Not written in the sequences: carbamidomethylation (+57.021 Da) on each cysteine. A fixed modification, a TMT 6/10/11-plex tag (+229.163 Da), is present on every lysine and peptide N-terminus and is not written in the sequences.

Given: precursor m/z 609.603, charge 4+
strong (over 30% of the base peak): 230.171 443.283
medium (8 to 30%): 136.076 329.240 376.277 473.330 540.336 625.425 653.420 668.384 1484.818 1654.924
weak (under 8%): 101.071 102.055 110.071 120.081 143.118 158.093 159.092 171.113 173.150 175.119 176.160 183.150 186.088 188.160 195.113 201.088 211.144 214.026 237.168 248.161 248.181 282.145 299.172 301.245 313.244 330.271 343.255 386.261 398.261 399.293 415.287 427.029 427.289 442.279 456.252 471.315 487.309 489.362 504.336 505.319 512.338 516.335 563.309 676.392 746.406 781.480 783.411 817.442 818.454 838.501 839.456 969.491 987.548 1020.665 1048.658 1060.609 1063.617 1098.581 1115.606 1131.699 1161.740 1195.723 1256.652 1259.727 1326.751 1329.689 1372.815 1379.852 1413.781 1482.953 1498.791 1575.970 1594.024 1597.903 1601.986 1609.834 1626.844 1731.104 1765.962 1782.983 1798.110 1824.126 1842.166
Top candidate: VNPIQGLASKWDYEK, 0.99
Mods: only the fixed ones
Share of listed intensity explained: 74%
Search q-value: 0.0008
From protein: Cytochrome c oxidase subunit 4 isoform 1, mitochondrial (COX4I1, P13073)
Residues: 150-164
Measured neutral mass: 2434.383 Da
Assigned peaks: immonium Q at 101.071; immonium E at 102.055; immonium Y at 136.076; int(GL-CO) at 143.118; int(QG-CO) at 158.093; immonium W at 159.092; int(GL) at 171.113; int(PI-CO) at 183.150; int(QG) at 186.088; int(PI) at 211.144; whole tag at 230.171; int(IQG) at 299.172; a1 at 301.245; b1 at 329.240; y1 at 376.277; a2 at 415.287; b2 at 443.283; y2-H2O at 487.309; y2 at 505.319; a3 at 512.338; int(ASK) at 516.335; b3 at 540.336; a4 at 625.425; b4 at 653.420; y3 at 668.384; int(SKWD) at 746.406; b5 at 781.480; y4 at 783.411; b6 at 838.501; y5 at 969.491; y6 at 1326.751; y7 at 1413.781; y8 at 1484.818; y9 at 1597.903; y10 at 1654.924; y11-NH3 at 1765.962; y11 at 1782.983

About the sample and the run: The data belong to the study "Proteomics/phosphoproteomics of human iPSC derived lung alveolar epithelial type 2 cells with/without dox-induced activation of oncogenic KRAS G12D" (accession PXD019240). The specimen is from Homo sapiens. Cleaved with trypsin. The mass spectrometer was Q Exactive HF-X. Where isotope peaks gave a fragment's charge, it was converted to its singly charged m/z.